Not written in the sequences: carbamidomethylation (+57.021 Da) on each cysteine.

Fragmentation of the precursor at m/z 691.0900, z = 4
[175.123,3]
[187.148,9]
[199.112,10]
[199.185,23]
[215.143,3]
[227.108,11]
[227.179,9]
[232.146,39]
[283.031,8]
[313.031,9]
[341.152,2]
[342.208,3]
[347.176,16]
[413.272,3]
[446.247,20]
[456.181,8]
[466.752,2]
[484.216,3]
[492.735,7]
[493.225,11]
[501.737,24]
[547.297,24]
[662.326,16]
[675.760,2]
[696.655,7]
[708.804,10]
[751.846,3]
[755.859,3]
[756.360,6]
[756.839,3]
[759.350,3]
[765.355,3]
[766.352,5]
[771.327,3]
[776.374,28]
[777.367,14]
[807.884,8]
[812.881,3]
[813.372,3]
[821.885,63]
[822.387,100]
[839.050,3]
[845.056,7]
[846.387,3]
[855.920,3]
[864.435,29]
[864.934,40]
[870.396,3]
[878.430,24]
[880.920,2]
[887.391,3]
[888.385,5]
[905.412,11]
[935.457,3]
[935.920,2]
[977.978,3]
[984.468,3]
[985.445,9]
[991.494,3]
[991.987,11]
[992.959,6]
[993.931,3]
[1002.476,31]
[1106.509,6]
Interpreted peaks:
ion	m/z
y_9++	501.737
y_15-H2O++	777.367
y_8-H2O+	887.391
y_8-NH3+	888.385
y_8+	905.412
Call: (+42.01)-LLDSLEPPGEPGPSTNIPENDTVDGR
Estimated probability: 60%
Other contenders: none close

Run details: The sample was obtained from Homo sapiens. The protease used was trypsin. Ion dissociation was performed by HCD.